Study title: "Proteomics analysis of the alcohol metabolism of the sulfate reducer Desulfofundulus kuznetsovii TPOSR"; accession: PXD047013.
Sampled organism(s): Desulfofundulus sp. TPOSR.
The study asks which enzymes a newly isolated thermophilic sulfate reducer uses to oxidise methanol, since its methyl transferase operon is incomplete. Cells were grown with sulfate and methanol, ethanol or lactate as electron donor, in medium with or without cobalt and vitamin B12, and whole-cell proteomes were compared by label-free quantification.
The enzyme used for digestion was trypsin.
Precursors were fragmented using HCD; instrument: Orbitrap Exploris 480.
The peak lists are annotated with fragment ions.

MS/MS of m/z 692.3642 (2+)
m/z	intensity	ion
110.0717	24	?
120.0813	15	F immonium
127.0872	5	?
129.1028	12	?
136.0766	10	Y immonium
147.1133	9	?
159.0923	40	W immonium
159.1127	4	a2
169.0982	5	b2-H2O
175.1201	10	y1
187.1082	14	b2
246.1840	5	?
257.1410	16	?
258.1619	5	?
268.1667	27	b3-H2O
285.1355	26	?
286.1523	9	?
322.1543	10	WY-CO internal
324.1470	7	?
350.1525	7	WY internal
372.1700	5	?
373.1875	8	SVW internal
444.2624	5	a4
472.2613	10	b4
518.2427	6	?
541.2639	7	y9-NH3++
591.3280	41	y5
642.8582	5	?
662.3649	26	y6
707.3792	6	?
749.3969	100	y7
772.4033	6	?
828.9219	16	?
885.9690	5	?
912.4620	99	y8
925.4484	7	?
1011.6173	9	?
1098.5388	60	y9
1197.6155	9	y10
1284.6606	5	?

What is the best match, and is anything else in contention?
1) VSVWYSAPTAFR | 90%

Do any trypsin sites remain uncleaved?
No missed sites.

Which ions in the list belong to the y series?
y1, y5, y6, y7, y8, y9 and y10.

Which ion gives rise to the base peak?
m/z 749.3969 = y7; the last 7 residues (SAPTAFR), charge 1+.